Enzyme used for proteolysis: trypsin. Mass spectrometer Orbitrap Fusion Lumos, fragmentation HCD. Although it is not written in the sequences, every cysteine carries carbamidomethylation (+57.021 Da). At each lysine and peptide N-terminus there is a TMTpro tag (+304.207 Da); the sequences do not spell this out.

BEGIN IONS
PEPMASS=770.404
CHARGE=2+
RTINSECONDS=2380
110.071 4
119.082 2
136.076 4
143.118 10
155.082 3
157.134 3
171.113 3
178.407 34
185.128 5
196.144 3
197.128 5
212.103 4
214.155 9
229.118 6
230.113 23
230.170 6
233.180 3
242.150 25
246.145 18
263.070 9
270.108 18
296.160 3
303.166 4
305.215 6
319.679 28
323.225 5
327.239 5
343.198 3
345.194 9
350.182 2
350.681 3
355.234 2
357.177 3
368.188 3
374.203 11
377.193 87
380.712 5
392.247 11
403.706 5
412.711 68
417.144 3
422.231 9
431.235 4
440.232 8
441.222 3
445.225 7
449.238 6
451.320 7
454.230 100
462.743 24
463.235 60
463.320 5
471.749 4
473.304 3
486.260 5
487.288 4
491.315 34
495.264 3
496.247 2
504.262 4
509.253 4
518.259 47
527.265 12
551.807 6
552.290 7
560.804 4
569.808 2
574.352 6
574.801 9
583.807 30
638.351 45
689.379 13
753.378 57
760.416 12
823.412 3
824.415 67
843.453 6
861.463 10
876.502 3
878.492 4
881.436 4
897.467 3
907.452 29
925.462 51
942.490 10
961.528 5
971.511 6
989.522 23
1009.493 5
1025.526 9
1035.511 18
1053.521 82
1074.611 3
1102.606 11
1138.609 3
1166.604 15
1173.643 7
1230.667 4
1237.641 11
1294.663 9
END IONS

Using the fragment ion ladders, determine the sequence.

Neutral precursor mass: 1538.793 Da, from m/z 770.404 at charge 2+.

Series: y; read from: C-terminus; start: water plus a proton (19.018):
y2 246.145: +227.127 = a gap that fits A + R, or L/I + N, or Q + V (order open)
y3 303.166: +57.021 = G
y4 374.203: +71.037 = A
y5 487.288: +113.085 = L/I
How far from the last y ion to MH+? 1052.51 = a gap, left open

The b ions, taken from the N-terminus, build up from a proton (1.007):
b1 392.247: +391.240 = S with the terminal +304.21
b2 491.315: +99.068 = V
b3 638.351: +147.036 = M(+15.99)
b4 753.378: +115.027 = D
b5 824.415: +71.037 = A
b6 925.462: +101.047 = T
b7 1053.521: +128.059 = Q
b8 1166.604: +113.083 = L/I
b9 1237.641: +71.037 = A
b10 1294.663: +57.022 = G
Mass difference, last b ion to MH+ minus H2O: 227.13 = a gap that fits A + R, or L/I + N, or Q + V (order open)

From these steps alone: SVM[Oxidation]DATQLAG[227.127]. Read L as L or I.

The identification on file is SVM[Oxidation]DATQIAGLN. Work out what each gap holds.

The gap of 227.127 is LN, calculated 227.127.
Peptide mass: 1538.793 Da (calculated).

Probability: 0.99
Peak annotations:
ion	m/z
y2-NH3	229.118
internal IAG	242.150
y2	246.145
y3	303.166
intact tag	305.215
internal TQI	343.198
internal IAGL	355.234
y4-NH3	357.177
y4	374.203
b1	392.247
a2	463.320
b2-H2O	473.304
y5	487.288
b2	491.315
b3-CH4SO	574.352
b3	638.351
b4-CH4SO	689.379
b4	753.378
b5-CH4SO	760.416
b5	824.415
b6-CH4SO	861.463
a6	897.467
b6-H2O	907.452
b6	925.462
b7-CH4SO	989.522
a7	1025.526
b7-H2O	1035.511
b7	1053.521
b8-CH4SO	1102.606
a8	1138.609
b8	1166.604
b9-CH4SO	1173.643
b10-CH4SO	1230.667
b9	1237.641
b10	1294.663